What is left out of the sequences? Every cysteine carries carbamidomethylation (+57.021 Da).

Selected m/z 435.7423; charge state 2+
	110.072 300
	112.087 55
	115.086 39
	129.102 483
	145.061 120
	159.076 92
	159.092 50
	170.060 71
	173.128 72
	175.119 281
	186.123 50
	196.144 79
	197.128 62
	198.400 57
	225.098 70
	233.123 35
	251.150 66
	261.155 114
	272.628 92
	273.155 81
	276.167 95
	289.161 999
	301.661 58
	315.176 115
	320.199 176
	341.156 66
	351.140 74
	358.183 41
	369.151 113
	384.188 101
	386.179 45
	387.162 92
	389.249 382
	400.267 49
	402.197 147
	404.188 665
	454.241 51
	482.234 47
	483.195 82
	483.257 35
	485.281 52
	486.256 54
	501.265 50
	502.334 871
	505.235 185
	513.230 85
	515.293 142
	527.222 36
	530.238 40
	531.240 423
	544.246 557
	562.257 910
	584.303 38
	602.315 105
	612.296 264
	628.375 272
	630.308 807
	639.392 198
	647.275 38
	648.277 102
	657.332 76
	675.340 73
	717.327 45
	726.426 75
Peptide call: SGSHLLTR 0.99
PTMs: none
Chemical formula: C36H63N13O12
Theoretical neutral mass: 869.4719 Da
Error: -2.1 ppm
Cleavages seen: 6 of 7
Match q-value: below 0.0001
From protein: Putative aquaporin-3 (G4V740)
Identified fragments:
y1 175.119
y2 276.167
y3 389.249
y4 502.334
y5 639.392
y5++ 320.199
y6 726.426
b2 145.061
b4 369.151
b5 482.234
b4-H2O 351.140
b6-H2O++ 289.161
a4 341.156
a5 454.241
immonium H 110.072
immonium R-NH3 112.087

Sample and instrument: The sample comes from Schistosoma mansoni. The sample: material: esophageal fragment of adult worm; time: adult, 45 days after mouse infection. Enzymatic digestion was performed using trypsin. Source instrument: Q Exactive HF.